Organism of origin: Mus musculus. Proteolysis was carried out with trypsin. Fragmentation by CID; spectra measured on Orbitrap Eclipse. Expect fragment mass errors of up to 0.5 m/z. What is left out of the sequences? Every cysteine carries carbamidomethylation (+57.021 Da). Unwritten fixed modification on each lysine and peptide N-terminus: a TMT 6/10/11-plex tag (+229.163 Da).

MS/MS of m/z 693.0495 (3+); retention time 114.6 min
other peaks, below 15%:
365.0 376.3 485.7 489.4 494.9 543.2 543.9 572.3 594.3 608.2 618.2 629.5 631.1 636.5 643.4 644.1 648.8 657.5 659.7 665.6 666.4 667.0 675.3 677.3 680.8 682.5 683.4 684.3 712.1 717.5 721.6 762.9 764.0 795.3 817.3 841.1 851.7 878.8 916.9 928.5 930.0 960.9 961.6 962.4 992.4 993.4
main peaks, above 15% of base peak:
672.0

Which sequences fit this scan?
1. NIRDLEDEVQM(+15.99)LK (99%)

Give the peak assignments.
{"376.3": "y1", "489.4": "y2", "543.2": "b7++", "608.2": "b8++", "636.5": "y3", "657.5": "b9++", "675.3": "y9++", "721.6": "b10++", "992.4": "y6", "993.4": "y6 isotope"}

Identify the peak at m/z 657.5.
m/z 657.5 is due to b9++, that is, the first 9 residues (NIRDLEDEV), charge 2+.